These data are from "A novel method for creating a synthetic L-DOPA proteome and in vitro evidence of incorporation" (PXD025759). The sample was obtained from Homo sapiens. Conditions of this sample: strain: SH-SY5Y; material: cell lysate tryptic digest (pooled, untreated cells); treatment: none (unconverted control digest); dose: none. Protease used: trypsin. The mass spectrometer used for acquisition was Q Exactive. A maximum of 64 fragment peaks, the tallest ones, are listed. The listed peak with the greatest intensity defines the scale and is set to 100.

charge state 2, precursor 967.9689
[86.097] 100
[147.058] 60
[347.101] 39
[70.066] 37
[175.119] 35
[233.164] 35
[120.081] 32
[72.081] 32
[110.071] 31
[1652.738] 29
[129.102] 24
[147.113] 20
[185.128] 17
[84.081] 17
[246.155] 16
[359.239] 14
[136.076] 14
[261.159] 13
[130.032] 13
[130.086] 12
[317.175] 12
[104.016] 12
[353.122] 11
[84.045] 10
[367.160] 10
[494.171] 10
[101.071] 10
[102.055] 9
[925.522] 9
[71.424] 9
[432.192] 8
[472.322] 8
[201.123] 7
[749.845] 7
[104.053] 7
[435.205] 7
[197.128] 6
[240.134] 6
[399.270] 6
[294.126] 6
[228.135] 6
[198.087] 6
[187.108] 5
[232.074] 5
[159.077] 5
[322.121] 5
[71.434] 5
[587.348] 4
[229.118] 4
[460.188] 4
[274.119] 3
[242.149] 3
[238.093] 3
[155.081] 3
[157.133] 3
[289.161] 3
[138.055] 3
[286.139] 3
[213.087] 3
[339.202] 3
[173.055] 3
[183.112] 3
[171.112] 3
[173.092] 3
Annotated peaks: 175.119 (y1 +R) | 246.155 (y2 +A) | 359.239 (y3 +L) | 472.322 (y4 +I) | 587.348 (y5 +D) | 261.159 (b2 +IF) | 435.205 (b3 +C[+71.0371]) | 233.164 (a2) | 286.139 (internal GDL) | 347.101 (internal C[+71.0371]GD) | 460.188 (internal C[+71.0371]GDL) | 494.171 (internal FC[+71.0371]GD) | 72.081 (Imm-V) | 84.045 (Imm-E-H2O) | 86.097 (Imm-L/I) | 102.055 (Imm-E) | 120.081 (Imm-F)
Potential peptides:
  IFC[+71.0371]GDLGNEVNDDILAR (confidence 0.90)
Modifications: propionamide on C3
Elemental formula: C82H131N23O29S
Calculated mass: 1933.9204 Da
Precursor error: +1.5 ppm
Backbone bonds with an ion: 7 of 16
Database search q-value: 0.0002
Protein's organism: Homo sapiens
Order not shown by the fragments: I1-F2, G4-D12